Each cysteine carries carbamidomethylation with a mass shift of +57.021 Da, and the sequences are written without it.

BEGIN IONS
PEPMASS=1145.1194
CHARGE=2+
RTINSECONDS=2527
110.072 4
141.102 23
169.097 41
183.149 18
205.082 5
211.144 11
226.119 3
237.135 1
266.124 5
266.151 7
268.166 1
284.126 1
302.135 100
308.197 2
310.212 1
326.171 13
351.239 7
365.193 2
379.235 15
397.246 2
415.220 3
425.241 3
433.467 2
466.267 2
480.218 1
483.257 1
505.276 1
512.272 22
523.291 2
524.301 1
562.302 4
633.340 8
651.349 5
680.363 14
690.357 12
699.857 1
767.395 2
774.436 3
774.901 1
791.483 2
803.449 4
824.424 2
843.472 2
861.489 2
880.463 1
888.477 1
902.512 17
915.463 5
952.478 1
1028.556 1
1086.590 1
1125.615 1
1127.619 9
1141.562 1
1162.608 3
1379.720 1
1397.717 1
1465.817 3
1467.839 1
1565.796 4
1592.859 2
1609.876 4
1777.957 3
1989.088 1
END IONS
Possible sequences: {"VLPIDVHQPQPLGAGSPAPLPAD": "99%"}
Molecular formula: C104H165N27O31
Bonds covered: 11 of 22
Source protein: Phenylethanolamine N-methyltransferase (PNMT, P11086)
Residues: 154-176
Order not fixed by the main ion series: V1-P3, I4-Q8, P9-Q10, P11-L12, G13-A14, P17-A18, A22-D23
Ion assignments:
- 205.082: y2
- 302.135: y3
- 415.220: y4
- 512.272: y5
- 680.363: y7
- 767.395: y8
- 824.424: y9
- 952.478: y11
- 1162.608: y13
- 310.212: b3
- 902.512: b8
- 1127.619: b10
- 1465.817: b14
- 1609.876: b16
- 1777.957: b18
- 284.126: y3-H2O
- 1086.590: y22-H2O^2
- 1592.859: b16-NH3
- 141.102: PA-CO internal
- 169.097: PA internal
- 183.149: LP-CO internal
- 211.144: LP internal
- 226.119: QP internal
- 237.135: VH internal
- 266.124: HQ internal
- 266.151: PAP internal
- 268.166: PLG internal
- 308.197: PLP internal
- 326.171: PID internal
- 365.193: VHQ internal
- 379.235: PAPL internal
- 425.241: PIDV internal
- 480.218: DVHQ internal
- 483.257: PLGAGS internal
- 562.302: PIDVH internal
- 690.357: PIDVHQ internal
- 110.072: immonium H

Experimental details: Organism: Homo sapiens. Peptides were fragmented with HCD.